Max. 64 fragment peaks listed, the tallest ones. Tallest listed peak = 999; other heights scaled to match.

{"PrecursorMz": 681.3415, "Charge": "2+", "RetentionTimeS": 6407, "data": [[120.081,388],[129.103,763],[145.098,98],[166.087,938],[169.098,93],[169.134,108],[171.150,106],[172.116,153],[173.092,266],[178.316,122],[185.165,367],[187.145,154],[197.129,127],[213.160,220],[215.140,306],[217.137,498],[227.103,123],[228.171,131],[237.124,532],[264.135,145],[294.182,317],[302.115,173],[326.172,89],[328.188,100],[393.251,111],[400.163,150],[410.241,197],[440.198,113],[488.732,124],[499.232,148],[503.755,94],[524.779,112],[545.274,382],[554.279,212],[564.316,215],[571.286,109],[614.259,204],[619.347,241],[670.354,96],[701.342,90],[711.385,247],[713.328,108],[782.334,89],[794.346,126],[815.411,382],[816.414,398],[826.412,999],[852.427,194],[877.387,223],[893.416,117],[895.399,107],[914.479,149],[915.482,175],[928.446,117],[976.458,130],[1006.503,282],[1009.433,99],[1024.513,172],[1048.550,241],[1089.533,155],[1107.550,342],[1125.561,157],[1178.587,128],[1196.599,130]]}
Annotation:
  166.087 y1
  237.124 y2
  213.160 b2
  328.188 b3
  564.316 b5
  711.385 b6
  826.412 b7
  1024.513 b9
  1125.561 b10
  1196.599 b11
  1006.503 b9-H2O
  503.755 b9-H2O++
  1107.550 b10-H2O
  554.279 b10-H2O++
  1178.587 b11-H2O
  185.165 a2
  400.163 HFD internal
  499.232 DVHF internal
  120.081 immonium F
ID: IVDVHFDPTTAF [secure, 99%]
Mods: none; Calculated monoisotopic mass: 1360.6663 Da; Backbone bonds with an ion: 8 of 11; Source protein: Agrin (AGRN, O00468); Protein positions: 1203-1214; Protein's organism: Homo sapiens; Precursor neutral mass: 1360.668 Da; Cleavage: one end was not made by the enzyme; Order not shown by the fragments: I1-V2, V4-H5, P8-T9

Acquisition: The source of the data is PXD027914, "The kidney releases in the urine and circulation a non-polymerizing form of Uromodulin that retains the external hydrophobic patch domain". Species sampled: Homo sapiens. Conditions of this sample: method: Orbitrap Fusion Lumos, chymotrypsin digest, EThcD. The digesting enzyme was chymotrypsin. Spectra were acquired by HCD fragmentation.